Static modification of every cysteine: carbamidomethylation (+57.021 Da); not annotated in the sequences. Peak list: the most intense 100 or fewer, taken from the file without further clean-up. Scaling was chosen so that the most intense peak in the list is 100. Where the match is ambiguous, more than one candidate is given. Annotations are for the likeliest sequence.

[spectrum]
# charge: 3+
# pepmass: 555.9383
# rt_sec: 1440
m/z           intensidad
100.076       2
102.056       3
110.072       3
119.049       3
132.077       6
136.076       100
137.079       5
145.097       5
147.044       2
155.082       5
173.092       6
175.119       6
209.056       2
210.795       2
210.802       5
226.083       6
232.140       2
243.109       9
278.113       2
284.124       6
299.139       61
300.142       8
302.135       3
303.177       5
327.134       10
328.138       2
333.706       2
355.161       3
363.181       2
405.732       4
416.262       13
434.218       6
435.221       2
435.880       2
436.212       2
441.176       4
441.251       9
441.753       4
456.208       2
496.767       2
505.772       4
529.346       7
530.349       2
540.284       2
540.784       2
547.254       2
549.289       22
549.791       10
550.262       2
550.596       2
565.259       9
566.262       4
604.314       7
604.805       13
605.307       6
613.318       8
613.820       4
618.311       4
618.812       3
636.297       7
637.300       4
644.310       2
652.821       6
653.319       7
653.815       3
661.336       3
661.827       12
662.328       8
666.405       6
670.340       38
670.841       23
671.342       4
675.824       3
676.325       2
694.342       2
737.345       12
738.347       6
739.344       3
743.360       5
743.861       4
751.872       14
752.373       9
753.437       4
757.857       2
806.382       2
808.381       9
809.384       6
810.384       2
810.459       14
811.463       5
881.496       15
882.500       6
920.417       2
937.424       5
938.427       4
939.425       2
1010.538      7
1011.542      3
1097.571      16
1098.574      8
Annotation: 102.06 is immonium E, 110.07 is immonium H, 136.08 is immonium Y, 137.08 is immonium Y isotope, 175.12 is y1, 243.11 is internal NQ, 278.11 is internal YN, 299.14 is a2, 300.14 is a2 isotope, 303.18 is y2, 327.13 is b2, 328.14 is b2 isotope, 333.71 is y5^2, 405.73 is y7^2, 416.26 is y3, 441.18 is b3, 441.25 is y8^2, 441.75 is y8^2 isotope, 496.77 is y9-18^2, 505.77 is y9^2, 529.35 is y4, 530.35 is y4 isotope, 540.28 is y10-18^2, 540.78 is y10-18^2 isotope, 549.29 is y10^2, 549.79 is y10^2 isotope, 550.26 is prec-17^3, 550.60 is prec-17^3 isotope, 604.31 is y11-18^2, 604.81 is y11-17^2, 605.31 is y11-17^2 isotope, 613.32 is y11^2, 613.82 is y11^2 isotope, 661.34 is y12-18^2, 661.83 is y12-17^2, 662.33 is y12-17^2 isotope, 666.41 is y5, 670.34 is y12^2, 670.84 is y12^2 isotope, 671.34 is y12^2 2nd isotope, 737.35 is b13-18^2, 743.36 is y13-17^2, 743.86 is y13-17^2 isotope, 751.87 is y13^2, 752.37 is y13^2 isotope, 753.44 is y6, 810.46 is y7, 811.46 is y7 isotope, 881.50 is y8, 882.50 is y8 isotope, 1010.54 is y9, 1011.54 is y9 isotope, 1097.57 is y10, 1098.57 is y10 isotope
Leading candidate: YYNQSEAGSHIIQR (99%)
Mods: none | Formula: C72H108N22O24 | Explained intensity: 76% | Neutral mass: 1664.793 Da | Order not shown by the fragments: none

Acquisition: The sample was sourced from Homo sapiens. Tandem mass spectra were obtained by HCD.